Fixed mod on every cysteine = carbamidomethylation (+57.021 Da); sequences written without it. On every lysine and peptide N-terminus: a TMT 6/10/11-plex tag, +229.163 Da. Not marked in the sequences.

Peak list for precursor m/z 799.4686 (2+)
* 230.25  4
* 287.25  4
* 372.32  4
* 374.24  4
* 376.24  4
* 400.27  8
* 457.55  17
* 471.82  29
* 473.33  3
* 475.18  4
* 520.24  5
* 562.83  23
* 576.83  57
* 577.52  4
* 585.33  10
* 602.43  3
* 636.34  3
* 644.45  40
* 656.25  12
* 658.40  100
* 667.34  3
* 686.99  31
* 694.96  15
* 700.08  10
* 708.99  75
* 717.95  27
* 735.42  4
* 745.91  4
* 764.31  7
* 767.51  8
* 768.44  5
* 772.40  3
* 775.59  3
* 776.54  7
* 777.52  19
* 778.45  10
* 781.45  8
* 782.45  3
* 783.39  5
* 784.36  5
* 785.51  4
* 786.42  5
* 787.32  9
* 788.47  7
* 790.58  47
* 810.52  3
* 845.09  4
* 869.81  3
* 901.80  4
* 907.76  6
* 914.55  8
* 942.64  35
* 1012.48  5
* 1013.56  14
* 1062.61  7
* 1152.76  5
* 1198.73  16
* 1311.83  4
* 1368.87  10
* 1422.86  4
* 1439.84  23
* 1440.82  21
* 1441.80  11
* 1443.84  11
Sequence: GLGQKPLYTY
Posterior probability: 0.99
Molecular formula: C70[13C]8H122N14[15N]2O19 | Calculated mass: 1596.9281 Da | Cleavages seen: 7 of 9 | Protein: Glucokinase regulatory protein (Gckr, Q07071) | Measured neutral mass: 1596.923 Da
Assignments:
* 658.40 = b8²⁺
* 708.99 = b9²⁺
* 576.83 = b7²⁺
* 790.58 = precursor-H2O²⁺
* 942.64 = b5
* 471.82 = b5²⁺
* 1198.73 = y8
* 1013.56 = y6
* 656.25 = y5
* 700.08 = b9-H2O²⁺
* 585.33 = b4
* 400.27 = b2
* 914.55 = a5
* 1152.76 = b7
* 287.25 = b1
* 1311.83 = y9
* 372.32 = a2

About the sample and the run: The sample under study is from Rattus norvegicus. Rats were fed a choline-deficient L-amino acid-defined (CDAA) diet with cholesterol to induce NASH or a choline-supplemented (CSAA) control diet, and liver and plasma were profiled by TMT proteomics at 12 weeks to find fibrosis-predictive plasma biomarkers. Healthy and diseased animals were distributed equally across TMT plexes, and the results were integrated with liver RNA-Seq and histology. Experimental condition: strain: Han Wistar (RjHan:WI); time: 12 weeks on diet; diet: CDAA and CSAA animals mixed in one TMT plex. Proteolysis: trypsin. The instrument in this experiment was Orbitrap Fusion Lumos; ions were fragmented by CID. Fragment m/z values are accurate only to about 0.5.